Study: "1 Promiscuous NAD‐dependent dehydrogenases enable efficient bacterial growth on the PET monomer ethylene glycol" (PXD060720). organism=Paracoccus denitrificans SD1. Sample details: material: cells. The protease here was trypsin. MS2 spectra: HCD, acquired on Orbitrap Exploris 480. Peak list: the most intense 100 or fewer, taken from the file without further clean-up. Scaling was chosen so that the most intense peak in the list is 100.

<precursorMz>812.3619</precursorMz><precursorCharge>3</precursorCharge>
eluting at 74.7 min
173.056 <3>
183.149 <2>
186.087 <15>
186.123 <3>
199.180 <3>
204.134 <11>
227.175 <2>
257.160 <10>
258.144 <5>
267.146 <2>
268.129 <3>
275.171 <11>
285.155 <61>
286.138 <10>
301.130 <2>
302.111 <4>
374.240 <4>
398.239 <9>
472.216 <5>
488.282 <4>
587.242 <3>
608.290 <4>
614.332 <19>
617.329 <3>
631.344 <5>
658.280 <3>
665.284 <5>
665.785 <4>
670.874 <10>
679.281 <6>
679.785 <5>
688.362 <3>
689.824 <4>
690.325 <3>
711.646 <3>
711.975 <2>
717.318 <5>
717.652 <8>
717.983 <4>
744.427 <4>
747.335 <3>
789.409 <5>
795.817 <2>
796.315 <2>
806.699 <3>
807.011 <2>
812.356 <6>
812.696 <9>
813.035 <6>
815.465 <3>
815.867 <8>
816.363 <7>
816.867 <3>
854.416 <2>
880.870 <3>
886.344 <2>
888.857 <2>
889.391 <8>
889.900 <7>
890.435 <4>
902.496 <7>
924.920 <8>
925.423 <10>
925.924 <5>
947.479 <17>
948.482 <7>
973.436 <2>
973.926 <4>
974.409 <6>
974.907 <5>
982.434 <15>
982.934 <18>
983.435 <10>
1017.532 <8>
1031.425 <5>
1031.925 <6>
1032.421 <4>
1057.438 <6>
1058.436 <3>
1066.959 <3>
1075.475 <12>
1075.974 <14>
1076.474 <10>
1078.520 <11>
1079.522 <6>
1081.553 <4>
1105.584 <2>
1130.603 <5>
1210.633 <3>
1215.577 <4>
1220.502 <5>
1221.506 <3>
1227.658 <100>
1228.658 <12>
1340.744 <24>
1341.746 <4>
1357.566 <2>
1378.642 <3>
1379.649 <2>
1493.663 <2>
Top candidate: DGLWDAFHDYHMGTTAENVAGK (0.99)
PTMs: none; Elemental formula: C107H151N29O35S; Error: -0.4 ppm; Backbone bonds with an ion: 18 of 21; From protein: Acetyl-CoA acetyltransferase (Pden_2026, A1B3M4); Taxon: Paracoccus denitrificans; Measured neutral mass: 2434.064 Da; Stretches of unproven order: D1-G2, G13-T14, G21-K22
Labelled peaks:
173.056 → b2
186.123 → y2-H2O
204.134 → y2
257.160 → y3-H2O
258.144 → a3
268.129 → b3-H2O
275.171 → y3
286.138 → b3
374.240 → y4
472.216 → b4
488.282 → y5
587.242 → b5
608.290 → y12++
617.329 → y6
658.280 → b6
679.281 → b11++
679.785 → b11++ isotope
688.362 → y7
689.824 → y13++
690.325 → y13++ isotope
717.318 → y19+++
717.652 → y19+++ isotope
717.983 → y19+++ 2nd isotope
747.335 → y14++
789.409 → y8
812.356 → parent+++
812.696 → parent+++ isotope
813.035 → parent+++ 2nd isotope
815.867 → y15++
816.363 → y15++ isotope
816.867 → y15++ 2nd isotope
889.391 → y16++
889.900 → y16++ isotope
924.920 → y17++
925.423 → y17++ isotope
925.924 → y17++ 2nd isotope
947.479 → y10
948.482 → y10 isotope
973.436 → y18-H2O++
973.926 → y18-NH3++
974.409 → b17++
974.907 → b17++ isotope
982.434 → y18++
982.934 → y18++ isotope
983.435 → y18++ 2nd isotope
1031.425 → b18++
1031.925 → b18++ isotope
1032.421 → b18++ 2nd isotope
1057.438 → b9
1058.436 → b9 isotope
1066.959 → y19-NH3++
1075.475 → y19++
1075.974 → y19++ isotope
1076.474 → y19++ 2nd isotope
1078.520 → y11
1079.522 → y11 isotope
1215.577 → y12
1220.502 → b10
1221.506 → b10 isotope
1357.566 → b11
1378.642 → y13
1379.649 → y13 isotope
1493.663 → y14
Likely interfering peptide: NAVLPLDSAIQENLK [z=2] - b2 186.087, b3 285.155, b4 398.239, y5 631.344, y6 744.427, y7 815.465, y8 902.496, y10 1130.603, y11 1227.658, y12 1340.744